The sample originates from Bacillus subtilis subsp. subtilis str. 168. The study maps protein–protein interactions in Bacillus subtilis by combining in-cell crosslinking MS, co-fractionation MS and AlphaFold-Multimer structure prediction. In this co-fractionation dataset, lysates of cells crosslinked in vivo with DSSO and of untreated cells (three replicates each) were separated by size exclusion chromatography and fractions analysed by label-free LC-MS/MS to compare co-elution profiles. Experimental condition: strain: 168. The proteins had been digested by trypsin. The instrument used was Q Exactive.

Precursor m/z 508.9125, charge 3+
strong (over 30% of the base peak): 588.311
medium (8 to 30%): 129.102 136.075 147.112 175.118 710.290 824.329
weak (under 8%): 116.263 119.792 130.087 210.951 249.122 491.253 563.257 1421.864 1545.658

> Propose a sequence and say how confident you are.
YRDQM[Oxidation]NIPSSAAR
Posterior probability: 0.99
Competing matches: -

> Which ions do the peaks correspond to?
136.075 imm(Y) | 175.118 y1 | 491.253 y5 | 563.257 b4 | 588.311 y6 | 710.290 b5 | 824.329 b6

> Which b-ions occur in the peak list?
b4, b5 and b6.

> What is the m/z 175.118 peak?
The ion observed at m/z 175.118 is y1. It represents the last residue (R), charge 1+.

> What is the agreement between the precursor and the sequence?
Calc. m/z 508.9123, error +0.4 ppm.